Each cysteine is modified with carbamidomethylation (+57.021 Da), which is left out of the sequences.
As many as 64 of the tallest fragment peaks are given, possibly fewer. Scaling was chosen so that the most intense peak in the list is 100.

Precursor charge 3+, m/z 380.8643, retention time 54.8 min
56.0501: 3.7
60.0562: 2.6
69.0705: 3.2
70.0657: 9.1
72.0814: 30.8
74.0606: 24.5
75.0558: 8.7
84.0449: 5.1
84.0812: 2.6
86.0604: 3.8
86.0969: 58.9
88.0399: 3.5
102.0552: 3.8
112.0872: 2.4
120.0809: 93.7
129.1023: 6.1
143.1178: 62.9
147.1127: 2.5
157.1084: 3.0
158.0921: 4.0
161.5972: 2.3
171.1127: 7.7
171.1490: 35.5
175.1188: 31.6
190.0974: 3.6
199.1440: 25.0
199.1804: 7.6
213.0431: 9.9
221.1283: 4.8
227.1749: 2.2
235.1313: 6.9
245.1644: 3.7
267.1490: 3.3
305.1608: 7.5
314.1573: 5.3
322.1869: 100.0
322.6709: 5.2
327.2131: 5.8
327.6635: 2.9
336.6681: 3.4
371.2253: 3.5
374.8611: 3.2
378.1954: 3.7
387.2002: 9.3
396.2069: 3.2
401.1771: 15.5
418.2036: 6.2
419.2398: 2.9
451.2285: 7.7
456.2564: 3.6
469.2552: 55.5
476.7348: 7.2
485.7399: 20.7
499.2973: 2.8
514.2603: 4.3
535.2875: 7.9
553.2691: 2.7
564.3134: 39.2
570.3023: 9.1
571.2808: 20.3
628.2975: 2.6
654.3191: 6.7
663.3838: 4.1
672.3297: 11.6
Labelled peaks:
* 175.1188 = y1
* 322.1869 = y2
* 161.5972 = y2^2
* 469.2552 = y3
* 235.1313 = y3^2
* 570.3023 = y4
* 485.7399 = y7^2
* 171.1127 = b2
* 327.2131 = b3
* 456.2564 = b4
* 571.2808 = b5
* 672.3297 = b6
* 336.6681 = b6^2
* 157.1084 = y1-H2O
* 158.0921 = y1-NH3
* 305.1608 = y2-NH3
* 476.7348 = y7-H2O^2
* 553.2691 = b5-H2O
* 654.3191 = b6-H2O
* 327.6635 = b6-H2O^2
* 143.1178 = a2
* 374.8611 = precursor-H2O^3
* 401.1771 = RED internal
* 514.2603 = IRED internal
* 74.0606 = imm(T)
* 84.0449 = imm(E-H2O)
* 86.0969 = imm(L/I)
* 88.0399 = imm(D)
* 102.0552 = imm(E)
* 112.0872 = imm(R-NH3)
* 120.0809 = imm(F)
Top hit: GIREDTFFR, probability 0.99
PTMs: none
Chemical formula: C51H77N15O15
Monoisotopic mass: 1139.5724 Da
Error: -1.1 ppm
Bond coverage: 7 of 8
Protein: S-methyl-5'-thioadenosine phosphorylase (CNAG_00165, J9VDD8)
Location: 145-153
Order taken from the database: G1-I2

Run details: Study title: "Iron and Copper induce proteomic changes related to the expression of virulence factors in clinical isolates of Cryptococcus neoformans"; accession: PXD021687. The sample material stems from Cryptococcus neoformans VNI. Experimental condition: strain: clinical isolate 2807 (VNI); material: cytoplasmic protein extract of yeast cells; medium: minimal medium. Proteins were proteolysed with trypsin. Mass spectrometer used: Q Exactive HF.